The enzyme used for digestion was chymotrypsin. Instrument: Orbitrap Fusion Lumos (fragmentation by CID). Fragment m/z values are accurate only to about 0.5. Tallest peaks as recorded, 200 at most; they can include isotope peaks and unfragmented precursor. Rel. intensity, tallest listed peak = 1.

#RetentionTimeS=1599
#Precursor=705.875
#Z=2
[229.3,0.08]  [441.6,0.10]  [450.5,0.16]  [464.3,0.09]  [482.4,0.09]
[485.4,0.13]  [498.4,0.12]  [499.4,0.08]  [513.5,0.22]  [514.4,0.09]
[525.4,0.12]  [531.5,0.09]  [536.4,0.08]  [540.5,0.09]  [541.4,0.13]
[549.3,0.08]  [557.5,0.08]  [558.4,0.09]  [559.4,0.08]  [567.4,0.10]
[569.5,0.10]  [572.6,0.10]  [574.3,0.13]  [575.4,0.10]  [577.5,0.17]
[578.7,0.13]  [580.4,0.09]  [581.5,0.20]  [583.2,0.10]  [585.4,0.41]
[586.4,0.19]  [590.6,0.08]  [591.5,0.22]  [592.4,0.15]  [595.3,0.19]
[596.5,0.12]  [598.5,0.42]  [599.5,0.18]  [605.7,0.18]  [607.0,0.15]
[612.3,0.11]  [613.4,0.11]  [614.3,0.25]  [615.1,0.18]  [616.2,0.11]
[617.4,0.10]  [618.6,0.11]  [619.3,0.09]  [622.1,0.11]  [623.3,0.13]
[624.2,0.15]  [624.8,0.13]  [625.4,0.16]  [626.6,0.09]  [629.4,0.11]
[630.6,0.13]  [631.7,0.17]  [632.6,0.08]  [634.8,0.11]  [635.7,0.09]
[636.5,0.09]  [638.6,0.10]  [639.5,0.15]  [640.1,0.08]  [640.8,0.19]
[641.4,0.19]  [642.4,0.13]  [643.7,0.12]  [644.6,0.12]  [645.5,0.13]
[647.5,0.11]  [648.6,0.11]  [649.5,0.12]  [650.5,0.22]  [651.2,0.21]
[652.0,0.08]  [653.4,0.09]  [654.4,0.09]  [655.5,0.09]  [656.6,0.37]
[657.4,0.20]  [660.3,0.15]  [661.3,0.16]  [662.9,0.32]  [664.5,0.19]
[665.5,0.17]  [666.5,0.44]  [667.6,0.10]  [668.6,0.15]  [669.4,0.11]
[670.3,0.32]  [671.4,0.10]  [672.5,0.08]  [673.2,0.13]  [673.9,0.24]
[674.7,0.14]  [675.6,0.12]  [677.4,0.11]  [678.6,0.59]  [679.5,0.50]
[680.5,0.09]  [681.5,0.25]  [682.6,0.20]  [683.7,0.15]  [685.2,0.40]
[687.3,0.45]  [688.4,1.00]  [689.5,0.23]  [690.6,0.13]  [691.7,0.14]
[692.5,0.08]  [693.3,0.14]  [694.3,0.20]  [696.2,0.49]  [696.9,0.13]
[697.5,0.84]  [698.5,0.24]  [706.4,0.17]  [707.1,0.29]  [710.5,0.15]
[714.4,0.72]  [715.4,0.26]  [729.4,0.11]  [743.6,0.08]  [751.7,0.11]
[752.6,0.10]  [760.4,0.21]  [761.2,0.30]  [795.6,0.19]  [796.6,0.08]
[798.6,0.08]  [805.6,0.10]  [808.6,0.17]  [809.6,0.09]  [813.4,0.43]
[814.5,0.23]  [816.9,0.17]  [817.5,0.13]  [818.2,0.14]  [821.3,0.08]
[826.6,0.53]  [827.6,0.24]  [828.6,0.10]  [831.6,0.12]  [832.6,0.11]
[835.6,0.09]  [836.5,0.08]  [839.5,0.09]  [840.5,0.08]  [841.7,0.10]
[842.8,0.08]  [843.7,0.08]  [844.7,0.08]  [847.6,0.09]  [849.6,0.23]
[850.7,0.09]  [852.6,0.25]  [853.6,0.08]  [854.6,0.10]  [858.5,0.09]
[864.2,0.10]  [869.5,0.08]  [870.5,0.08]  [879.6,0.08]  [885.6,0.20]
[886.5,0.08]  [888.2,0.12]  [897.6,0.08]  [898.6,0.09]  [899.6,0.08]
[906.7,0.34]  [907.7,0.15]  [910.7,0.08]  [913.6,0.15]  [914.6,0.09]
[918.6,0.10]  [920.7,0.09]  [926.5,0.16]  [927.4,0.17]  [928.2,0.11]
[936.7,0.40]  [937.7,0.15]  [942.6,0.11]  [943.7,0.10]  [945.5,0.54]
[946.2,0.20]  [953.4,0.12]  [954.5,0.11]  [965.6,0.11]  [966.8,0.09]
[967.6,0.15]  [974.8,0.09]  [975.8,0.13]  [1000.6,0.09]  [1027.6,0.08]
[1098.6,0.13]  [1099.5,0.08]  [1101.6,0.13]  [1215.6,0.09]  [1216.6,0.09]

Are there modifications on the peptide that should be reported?
No, none.

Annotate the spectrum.
b5: 485.4
b6-NH3: 581.5
y6: 585.4
y6 isotope: 586.4
b6: 598.5
b6 isotope: 599.5
y13(2+): 670.3
precursor-H2O(2+): 696.9
y7: 714.4
y7 isotope: 715.4
a8: 798.6
b8-H2O: 808.6
y8: 813.4
y8 isotope: 814.5
b8: 826.6
b8 isotope: 827.6
b9: 913.6
b9 isotope: 914.6
y9: 926.5
b10: 1000.6
y10: 1027.6
y11: 1098.6
y11 isotope: 1099.5
b11: 1101.6

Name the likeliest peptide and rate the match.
{"ALKATLVESSTSGF": 0.99}

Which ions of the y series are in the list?
y6, y7, y8, y9, y10, y11 and y13.

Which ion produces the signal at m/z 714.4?
m/z 714.4: y7, the last 7 residues (ESSTSGF), charge 1+.

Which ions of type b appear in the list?
b5, b6, b8, b9, b10 and b11.

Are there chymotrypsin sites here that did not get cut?
Yes, 2: after L2 and L6.